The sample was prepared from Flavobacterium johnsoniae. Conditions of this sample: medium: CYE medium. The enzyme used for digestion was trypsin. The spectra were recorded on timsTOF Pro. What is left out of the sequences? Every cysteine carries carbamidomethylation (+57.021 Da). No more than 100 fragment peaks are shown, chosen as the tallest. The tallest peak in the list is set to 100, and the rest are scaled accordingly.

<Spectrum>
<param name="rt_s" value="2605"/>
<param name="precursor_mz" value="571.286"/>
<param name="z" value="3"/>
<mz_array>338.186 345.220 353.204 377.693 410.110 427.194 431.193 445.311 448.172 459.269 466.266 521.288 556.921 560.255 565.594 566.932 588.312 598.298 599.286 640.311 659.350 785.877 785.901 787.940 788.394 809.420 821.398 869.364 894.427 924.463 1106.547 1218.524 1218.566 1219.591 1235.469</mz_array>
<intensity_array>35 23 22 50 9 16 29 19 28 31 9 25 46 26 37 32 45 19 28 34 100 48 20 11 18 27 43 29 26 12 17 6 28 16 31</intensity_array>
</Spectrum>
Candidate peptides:
1. AAITHPAFDEAENAVR [0.90]
PTMs: none; Elemental formula: C74H114N22O25; Theoretical neutral mass: 1710.8325 Da; Share of listed intensity explained: 33%; Bonds covered: 7 of 15; Observed mass: 1710.836 Da; Order not fixed by the main ion series: A1-H5, P6-F8, A14-R16
Fragment ions:
- y3, 345.220
- y4, 459.269
- y5, 588.312
- y6, 659.350
- y7, 788.394
- y11, 1218.566
- b8, 809.420
- b9, 924.463
- b11-H2O, 1106.547
- int(PAFD), 431.193